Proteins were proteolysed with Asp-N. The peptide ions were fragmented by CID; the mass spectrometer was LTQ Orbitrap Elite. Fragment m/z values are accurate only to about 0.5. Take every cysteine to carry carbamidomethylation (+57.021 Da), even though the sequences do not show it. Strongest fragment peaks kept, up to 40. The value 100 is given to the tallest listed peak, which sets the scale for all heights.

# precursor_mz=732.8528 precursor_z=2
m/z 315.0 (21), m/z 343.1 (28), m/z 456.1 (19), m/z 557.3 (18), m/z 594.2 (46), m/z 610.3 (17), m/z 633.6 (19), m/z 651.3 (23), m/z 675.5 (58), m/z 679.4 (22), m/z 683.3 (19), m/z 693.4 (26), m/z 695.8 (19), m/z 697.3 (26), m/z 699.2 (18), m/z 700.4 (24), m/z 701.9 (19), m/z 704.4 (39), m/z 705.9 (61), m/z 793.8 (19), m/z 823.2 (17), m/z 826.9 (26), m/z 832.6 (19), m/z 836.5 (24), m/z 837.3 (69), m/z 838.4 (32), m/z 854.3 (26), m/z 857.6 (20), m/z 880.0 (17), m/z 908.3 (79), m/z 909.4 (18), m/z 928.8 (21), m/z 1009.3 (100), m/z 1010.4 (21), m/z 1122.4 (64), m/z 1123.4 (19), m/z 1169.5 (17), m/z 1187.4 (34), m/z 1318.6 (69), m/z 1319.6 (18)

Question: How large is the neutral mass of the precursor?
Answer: That works out to 1463.691 Da: (m/z − 1.00728) × 2.

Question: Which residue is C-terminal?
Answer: That is glutamine (Q).

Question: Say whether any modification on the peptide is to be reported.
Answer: No, nothing to report.

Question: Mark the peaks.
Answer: 594.2 = y5 | 837.3 = y7 +NE | 908.3 = y8 +A | 1009.3 = y9 +T | 1122.4 = y10 +L | 675.5 = y13++ +GGI | 343.1 = b4 | 456.1 = b5 +L | 557.3 = b6 +T | 1187.4 = b12 | 1318.6 = b13 +M | 610.3 = b7-H2O | 854.3 = b9-NH3 | 1169.5 = b12-H2O | 315.0 = a4 | 838.4 = y7 iso1 | 909.4 = y8 iso1 | 1010.4 = y9 iso1 | 1123.4 = y10 iso1 | 1319.6 = b13 iso1

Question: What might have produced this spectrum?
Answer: DGGILTANEKSTMQ - 0.99

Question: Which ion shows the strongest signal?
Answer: m/z: 1009.3 | Ion: y9 | Description: the last 9 residues (TANEKSTMQ), charge 1+

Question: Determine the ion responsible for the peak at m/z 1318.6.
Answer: That's b13 at m/z 1318.6, in other words the first 13 residues (DGGILTANEKSTM), charge 1+.

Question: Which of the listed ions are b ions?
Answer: b4, b5, b6, b12 and b13.